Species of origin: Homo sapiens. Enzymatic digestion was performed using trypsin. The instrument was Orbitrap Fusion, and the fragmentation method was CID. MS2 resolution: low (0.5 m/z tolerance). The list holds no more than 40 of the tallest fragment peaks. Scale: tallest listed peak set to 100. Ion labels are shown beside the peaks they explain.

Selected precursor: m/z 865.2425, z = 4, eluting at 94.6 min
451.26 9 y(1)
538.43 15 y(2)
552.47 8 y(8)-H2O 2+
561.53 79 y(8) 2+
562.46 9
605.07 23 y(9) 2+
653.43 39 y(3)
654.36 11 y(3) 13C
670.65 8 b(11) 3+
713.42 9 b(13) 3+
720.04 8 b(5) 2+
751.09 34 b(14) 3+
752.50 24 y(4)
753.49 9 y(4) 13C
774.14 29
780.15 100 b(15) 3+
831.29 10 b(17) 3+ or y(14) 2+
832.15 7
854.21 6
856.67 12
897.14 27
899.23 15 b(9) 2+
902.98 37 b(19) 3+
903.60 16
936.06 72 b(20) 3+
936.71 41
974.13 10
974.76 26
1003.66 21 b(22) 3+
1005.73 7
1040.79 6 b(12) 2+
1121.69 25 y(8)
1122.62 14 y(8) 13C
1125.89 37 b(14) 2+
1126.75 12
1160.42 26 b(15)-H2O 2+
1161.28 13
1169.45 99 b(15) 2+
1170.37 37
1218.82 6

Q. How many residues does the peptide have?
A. 23 residues.

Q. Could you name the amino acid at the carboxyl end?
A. Lysine, K.

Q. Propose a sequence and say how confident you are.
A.
* [+304.2071]-K[+304.2071]K[+304.2071]PGDASSLPDAGLSPGSQVDSK[+304.2071] (prob. 99%)

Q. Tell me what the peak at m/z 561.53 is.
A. m/z 561.53 corresponds to y(8) 2+, i.e. the last 8 residues (PGSQVDSK), charge 2+.

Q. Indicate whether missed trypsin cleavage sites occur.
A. The number of missed sites is 1: after K1.